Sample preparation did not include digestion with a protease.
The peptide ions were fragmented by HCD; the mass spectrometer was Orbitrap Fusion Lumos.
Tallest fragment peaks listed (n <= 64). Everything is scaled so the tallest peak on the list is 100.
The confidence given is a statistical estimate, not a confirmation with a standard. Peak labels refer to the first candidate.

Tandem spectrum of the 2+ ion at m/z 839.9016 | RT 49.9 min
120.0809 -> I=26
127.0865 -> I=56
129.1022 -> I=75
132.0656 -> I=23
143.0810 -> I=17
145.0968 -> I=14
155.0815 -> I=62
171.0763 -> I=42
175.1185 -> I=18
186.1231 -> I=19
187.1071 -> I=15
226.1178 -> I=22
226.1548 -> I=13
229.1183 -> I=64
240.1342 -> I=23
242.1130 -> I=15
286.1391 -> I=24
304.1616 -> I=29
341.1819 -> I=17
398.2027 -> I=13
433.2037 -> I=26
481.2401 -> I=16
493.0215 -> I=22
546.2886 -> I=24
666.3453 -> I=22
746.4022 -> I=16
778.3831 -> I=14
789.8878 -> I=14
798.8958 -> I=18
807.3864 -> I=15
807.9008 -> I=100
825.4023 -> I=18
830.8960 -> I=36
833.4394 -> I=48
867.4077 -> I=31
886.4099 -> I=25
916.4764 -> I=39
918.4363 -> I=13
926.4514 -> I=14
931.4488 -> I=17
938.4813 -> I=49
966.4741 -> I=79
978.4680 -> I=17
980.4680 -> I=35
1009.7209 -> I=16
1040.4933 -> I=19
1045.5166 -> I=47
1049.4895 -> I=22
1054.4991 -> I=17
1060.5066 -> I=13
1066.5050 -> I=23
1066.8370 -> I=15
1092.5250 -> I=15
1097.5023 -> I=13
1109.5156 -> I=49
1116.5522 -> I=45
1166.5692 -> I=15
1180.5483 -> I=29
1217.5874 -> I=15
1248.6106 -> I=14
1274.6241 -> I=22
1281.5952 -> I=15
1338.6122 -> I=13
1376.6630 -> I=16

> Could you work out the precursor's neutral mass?
1677.789 Da, i.e. (m/z − 1.00728) × 2.

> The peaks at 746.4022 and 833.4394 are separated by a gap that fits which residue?
Observed 87.0372, residue mass 87.0320, matched to serine (S).

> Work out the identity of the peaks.
175.1185 = y1 +R, 304.1616 = y2 +E, 433.2037 = y3 +E, 546.2886 = y4 +L, 746.4022 = y6 +SI, 833.4394 = y7 +S, 980.4680 = y8 +M[+15.9949], 1109.5156 = y9 +E, 1180.5483 = y10 +A, 1281.5952 = y11 +T, 1338.6122 = y12 +G, 240.1342 = b2 +[-17.0265]-QK, 341.1819 = b3 +T, 398.2027 = b4 +G, 916.4764 = y8-CH4SO, 1045.5166 = y9-CH4SO, 1116.5522 = y10-CH4SO, 1274.6241 = y12-CH4SO, 481.2401 = b5-H2O, 807.9008 = precursor-CH4SO 2+, 830.8960 = precursor-H2O 2+

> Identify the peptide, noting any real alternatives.
[-17.0265]-QKTGTAEM[+15.9949]SSILEER
Reliability: 99%
Next best: none close

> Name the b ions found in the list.
b2, b3 and b4.

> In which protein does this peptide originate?
ATP synthase F(1) complex subunit alpha, mitochondrial (ATP5F1A, P25705), residues 44 to 58.

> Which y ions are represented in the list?
y1, y2, y3, y4, y6, y7, y8, y9, y10, y11 and y12.